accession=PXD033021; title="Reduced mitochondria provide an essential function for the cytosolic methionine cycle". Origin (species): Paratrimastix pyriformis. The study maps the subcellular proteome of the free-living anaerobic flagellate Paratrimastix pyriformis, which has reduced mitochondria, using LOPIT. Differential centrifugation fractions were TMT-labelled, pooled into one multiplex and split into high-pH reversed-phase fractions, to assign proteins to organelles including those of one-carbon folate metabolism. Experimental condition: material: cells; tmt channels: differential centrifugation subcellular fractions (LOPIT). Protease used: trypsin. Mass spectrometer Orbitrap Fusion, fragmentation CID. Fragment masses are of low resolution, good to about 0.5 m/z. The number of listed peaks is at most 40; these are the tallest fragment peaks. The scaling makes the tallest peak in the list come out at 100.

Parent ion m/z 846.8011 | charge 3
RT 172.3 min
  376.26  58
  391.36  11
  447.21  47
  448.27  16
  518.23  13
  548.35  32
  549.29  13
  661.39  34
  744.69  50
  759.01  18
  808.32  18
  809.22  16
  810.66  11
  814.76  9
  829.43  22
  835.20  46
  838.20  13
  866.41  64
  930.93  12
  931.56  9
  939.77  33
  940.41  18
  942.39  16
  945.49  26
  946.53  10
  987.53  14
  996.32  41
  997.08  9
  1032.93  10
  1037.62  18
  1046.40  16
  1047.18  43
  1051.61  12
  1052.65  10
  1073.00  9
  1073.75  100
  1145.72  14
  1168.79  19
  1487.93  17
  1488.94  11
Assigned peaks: 866.41: b13 2+, 376.26: y1, 744.69: b11 2+, 447.21: y2, 996.32: b15 2+, 661.39: y4, 939.77: b14 2+, 548.35: y3, 945.49: b6, 808.32: y5, 1037.62: b16-H2O 2+, 1487.93: b11, 448.27: y2 M+1, 1046.40: b16 2+, 1145.72: b8, 549.29: y3 M+1, 1051.61: y7, 1488.94: b11 M+1, 946.53: b6 M+1, 1073.00: b17-H2O 2+
Putative peptide: [TMT6plex]-VSITEWSIDNINEFLTAK[TMT6plex]
ID confidence: confident, 99%
Theoretical neutral mass: 2537.3783 Da
Share of listed intensity explained: 56%
Backbone bonds with an ion: 8 of 17
From protein: Battenin (PAPYR_4760, A0ABQ8ULC4)
Position in protein: 563-580
Organism: Paratrimastix pyriformis
Observed mass: 2537.381 Da
Residues whose order the peaks leave open: V1-W6, S7-I8, D9-I11, N12-E13